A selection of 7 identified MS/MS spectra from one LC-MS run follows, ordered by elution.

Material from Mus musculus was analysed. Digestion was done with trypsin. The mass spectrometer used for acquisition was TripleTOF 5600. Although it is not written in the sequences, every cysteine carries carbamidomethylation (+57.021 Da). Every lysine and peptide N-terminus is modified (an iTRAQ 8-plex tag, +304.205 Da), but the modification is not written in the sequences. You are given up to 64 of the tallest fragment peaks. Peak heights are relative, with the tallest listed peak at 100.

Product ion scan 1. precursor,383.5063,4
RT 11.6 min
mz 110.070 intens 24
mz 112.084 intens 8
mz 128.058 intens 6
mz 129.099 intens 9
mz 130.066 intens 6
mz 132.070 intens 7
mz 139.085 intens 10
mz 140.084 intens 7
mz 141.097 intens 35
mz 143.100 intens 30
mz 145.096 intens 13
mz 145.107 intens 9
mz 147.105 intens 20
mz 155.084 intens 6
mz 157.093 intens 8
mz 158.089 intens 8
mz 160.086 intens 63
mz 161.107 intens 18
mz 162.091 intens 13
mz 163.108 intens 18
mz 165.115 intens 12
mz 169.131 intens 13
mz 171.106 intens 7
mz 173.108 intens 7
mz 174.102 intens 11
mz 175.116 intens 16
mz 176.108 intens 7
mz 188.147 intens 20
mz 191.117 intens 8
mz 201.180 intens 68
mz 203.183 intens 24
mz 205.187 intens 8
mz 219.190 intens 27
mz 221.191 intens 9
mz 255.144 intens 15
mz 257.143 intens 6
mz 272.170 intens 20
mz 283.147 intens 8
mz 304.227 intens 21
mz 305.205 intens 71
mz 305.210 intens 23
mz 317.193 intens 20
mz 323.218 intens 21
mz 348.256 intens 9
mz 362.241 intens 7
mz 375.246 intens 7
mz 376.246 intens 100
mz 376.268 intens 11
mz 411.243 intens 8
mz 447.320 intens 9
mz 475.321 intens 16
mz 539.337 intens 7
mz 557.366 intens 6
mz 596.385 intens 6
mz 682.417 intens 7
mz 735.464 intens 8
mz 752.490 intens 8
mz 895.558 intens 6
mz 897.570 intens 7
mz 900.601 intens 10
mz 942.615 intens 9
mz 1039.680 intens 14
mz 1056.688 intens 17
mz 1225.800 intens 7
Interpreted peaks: 175.116 y1 +R, 272.170 y2 +P, 1056.688 y6, 376.246 b1 +A, 475.321 b2 +V, 158.089 y1-NH3, 255.144 y2-NH3, 411.243 y3-NH3, 942.615 y5-NH3, 1039.680 y6-NH3, 348.256 a1, 447.320 a2, 305.210 intact tag
First choice: AVPVKRPR
Estimated probability: 99%
Alternatives: none in contention
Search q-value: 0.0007

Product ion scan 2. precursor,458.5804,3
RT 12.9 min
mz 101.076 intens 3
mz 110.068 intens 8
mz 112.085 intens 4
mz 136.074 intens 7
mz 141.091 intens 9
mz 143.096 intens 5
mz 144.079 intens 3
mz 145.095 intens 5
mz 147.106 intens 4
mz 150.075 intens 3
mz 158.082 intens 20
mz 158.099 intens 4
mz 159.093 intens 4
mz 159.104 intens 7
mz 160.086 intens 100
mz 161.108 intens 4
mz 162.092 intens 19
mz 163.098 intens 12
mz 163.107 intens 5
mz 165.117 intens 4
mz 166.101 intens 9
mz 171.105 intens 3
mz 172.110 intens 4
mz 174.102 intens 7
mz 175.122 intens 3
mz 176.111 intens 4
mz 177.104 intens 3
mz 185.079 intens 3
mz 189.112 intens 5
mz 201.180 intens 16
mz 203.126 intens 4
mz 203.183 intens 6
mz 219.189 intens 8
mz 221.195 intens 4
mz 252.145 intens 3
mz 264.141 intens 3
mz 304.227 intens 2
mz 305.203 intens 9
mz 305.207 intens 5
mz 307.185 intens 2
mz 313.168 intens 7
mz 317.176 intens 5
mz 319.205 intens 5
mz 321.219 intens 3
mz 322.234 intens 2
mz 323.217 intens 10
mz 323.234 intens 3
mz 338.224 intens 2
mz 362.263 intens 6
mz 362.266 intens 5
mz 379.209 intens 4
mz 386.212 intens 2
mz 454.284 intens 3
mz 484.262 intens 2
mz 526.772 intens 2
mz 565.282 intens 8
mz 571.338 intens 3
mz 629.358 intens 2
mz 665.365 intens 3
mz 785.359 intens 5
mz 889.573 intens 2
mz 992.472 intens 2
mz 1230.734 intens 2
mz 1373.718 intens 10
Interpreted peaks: 175.122 y1 +R, 379.209 y3 +GF, 565.282 y5 +GE, 785.359 y7 +GY, 526.772 b7++, 629.358 b3-NH3, 1373.718 precursor, 136.074 immonium Y
First choice: RQGYGEGFR
Estimated probability: 90%
Alternatives: none in contention
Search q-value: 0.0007

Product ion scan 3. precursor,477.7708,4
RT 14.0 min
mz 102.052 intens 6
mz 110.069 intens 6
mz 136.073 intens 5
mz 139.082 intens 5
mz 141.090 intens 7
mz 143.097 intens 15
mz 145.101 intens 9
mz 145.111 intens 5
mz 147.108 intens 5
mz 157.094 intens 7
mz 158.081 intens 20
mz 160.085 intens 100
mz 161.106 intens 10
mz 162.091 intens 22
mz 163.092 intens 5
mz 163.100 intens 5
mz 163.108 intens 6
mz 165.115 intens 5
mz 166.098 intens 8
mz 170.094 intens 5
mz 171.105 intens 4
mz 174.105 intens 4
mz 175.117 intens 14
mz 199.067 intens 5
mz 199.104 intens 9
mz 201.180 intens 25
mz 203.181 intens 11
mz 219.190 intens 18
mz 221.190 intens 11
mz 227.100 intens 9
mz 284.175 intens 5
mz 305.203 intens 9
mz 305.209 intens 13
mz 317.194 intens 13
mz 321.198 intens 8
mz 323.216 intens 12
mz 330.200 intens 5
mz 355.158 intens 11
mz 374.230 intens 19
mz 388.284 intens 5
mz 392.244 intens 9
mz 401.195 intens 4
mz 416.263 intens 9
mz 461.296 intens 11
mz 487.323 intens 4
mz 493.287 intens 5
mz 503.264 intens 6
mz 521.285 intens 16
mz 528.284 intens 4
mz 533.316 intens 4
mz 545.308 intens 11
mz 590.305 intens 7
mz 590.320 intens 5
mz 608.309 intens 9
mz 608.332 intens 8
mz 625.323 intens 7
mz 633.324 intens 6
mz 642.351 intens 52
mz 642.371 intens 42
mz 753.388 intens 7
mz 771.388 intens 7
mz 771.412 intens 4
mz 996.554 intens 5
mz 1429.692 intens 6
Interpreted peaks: 175.117 y1 +R, 416.263 y3 +QL, 545.308 y4 +E, 642.351 y5 +P, 771.388 y6 +E, 392.244 b1 +S, 521.285 b2 +E, 608.309 b3 +S, 528.284 y4-NH3, 625.323 y5-NH3, 753.388 y6-H2O, 642.371 y8-NH3++, 503.264 b2-H2O, 590.305 b3-H2O, 493.287 a2, 355.158 internal PEQ, 305.209 intact tag
First choice: SESPKEPEQLR
Estimated probability: 99%
Alternatives: none in contention
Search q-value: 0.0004

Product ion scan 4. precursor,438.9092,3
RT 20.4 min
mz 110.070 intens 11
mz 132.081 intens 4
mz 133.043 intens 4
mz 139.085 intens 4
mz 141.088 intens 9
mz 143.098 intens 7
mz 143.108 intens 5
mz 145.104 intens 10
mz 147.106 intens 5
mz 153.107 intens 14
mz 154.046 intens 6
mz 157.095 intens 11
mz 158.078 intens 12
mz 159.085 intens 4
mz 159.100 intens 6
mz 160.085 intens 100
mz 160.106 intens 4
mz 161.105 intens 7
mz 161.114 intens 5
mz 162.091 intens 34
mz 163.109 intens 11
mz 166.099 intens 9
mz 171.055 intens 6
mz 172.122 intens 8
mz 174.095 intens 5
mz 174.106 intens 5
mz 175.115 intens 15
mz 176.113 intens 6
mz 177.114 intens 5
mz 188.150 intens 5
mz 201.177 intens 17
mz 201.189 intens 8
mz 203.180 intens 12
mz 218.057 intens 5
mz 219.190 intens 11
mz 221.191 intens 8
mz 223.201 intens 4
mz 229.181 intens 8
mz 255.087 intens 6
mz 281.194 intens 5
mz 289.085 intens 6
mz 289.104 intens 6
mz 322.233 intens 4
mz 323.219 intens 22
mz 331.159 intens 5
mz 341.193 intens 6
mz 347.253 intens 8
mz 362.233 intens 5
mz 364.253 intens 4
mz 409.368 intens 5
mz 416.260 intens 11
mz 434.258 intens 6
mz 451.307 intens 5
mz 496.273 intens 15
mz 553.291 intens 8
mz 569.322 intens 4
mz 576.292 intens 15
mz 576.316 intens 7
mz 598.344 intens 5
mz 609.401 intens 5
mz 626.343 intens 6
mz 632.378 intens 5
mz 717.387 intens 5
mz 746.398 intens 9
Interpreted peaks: 416.260 y4, 576.292 y5 +C, 746.398 y7 +GI, 569.322 b2 +TY, 626.343 b3 +G, 598.344 a3, 133.043 immonium C(cam)
First choice: TYGICGAIR
Estimated probability: 90%
Alternatives: none in contention
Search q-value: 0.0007

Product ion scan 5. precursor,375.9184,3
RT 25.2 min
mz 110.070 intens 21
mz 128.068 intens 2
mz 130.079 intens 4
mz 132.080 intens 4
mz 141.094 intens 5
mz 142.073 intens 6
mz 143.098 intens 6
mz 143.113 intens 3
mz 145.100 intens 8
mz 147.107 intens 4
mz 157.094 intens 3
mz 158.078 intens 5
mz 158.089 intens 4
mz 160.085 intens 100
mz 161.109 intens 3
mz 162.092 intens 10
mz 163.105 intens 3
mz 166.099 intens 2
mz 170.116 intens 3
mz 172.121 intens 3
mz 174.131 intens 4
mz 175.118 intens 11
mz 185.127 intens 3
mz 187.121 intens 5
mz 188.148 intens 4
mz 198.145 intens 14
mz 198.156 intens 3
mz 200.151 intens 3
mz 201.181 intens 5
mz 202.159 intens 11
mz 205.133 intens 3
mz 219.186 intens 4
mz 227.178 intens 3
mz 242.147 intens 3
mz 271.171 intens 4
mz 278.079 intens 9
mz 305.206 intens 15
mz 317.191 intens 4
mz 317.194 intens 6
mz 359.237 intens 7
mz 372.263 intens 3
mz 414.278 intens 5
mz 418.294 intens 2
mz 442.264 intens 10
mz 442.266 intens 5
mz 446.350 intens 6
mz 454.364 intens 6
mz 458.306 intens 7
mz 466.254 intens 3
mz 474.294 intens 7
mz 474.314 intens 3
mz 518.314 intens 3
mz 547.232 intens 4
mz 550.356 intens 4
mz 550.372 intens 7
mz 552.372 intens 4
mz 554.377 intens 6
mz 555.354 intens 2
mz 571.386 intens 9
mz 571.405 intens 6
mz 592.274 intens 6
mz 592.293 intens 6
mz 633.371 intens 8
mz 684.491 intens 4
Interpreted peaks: 175.118 y1 +R, 458.306 y4 +AVL, 571.386 y5 +I, 442.266 b1 +H, 555.354 b2 +L, 158.089 y1-NH3, 271.171 y2-NH3, 414.278 a1, 110.070 immonium H
First choice: HLIAVLR
Estimated probability: 90%
Alternatives: none in contention
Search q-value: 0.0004

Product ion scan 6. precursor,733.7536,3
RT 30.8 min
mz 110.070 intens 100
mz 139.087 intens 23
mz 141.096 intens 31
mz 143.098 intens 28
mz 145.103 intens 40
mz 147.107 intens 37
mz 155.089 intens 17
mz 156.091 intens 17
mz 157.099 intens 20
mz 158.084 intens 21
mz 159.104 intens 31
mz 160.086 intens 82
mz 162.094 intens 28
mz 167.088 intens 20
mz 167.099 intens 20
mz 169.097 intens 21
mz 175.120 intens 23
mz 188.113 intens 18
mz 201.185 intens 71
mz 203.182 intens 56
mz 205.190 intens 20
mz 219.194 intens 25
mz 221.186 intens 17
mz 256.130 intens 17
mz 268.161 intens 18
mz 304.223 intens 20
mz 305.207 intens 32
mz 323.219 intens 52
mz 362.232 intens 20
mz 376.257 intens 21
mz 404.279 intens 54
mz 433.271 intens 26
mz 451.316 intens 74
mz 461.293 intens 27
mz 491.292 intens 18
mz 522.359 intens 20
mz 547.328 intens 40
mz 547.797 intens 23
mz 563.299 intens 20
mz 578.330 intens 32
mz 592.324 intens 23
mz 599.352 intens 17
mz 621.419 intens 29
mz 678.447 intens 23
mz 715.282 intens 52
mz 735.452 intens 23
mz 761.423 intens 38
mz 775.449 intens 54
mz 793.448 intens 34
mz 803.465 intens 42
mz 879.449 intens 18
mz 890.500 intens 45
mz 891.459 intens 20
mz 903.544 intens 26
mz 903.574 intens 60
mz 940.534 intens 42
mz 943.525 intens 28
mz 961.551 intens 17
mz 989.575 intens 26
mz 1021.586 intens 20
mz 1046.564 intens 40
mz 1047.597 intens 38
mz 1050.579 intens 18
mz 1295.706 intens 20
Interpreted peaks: 451.316 y1 +K, 621.419 y3 +AV, 678.447 y4 +G, 735.452 y5 +G, 903.544 y7 +PA, 404.279 b1 +V, 890.500 b6, 989.575 b7 +V, 1046.564 b8 +G, 592.324 b9++ +H, 761.423 b13++, 110.070 immonium H
First choice: VGSLDNVGHLPAGGAVK
Estimated probability: 90%
Alternatives: none in contention
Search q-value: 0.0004

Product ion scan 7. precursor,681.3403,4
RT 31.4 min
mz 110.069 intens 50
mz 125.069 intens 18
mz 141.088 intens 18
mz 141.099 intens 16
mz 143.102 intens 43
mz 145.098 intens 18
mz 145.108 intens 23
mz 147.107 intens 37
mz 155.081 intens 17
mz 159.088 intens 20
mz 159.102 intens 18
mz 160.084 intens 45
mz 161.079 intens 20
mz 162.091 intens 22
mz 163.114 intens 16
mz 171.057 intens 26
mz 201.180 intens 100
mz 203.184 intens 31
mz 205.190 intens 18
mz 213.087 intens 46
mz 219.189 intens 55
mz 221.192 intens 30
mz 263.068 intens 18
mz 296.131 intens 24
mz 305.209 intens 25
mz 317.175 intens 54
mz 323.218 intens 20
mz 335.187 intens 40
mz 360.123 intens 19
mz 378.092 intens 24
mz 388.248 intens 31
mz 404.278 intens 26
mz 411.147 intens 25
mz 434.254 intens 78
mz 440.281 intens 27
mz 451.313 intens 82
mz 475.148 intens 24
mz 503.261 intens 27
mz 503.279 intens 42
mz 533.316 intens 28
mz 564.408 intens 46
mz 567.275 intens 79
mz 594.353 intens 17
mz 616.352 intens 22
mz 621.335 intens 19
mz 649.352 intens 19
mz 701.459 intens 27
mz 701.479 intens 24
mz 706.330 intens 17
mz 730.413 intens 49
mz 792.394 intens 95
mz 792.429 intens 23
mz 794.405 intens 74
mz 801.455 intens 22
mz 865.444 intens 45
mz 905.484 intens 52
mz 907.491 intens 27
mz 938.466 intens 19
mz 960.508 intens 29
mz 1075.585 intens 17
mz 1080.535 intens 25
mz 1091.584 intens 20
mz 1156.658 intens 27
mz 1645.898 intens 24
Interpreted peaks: 451.313 y1 +K, 564.408 y2 +L, 701.459 y3 +H, 1156.658 y7, 567.275 b2 +M[Oxidation]D, 794.405 b4 +IN, 865.444 b5 +A, 503.279 b2-CH4SO, 360.123 internal PDM[Oxidation], 475.148 internal PDM[Oxidation]D, 110.069 immonium H
First choice: M[Oxidation]DINAPDM[Oxidation]DVQGPDWHLK
Estimated probability: 90%
Alternatives: none in contention
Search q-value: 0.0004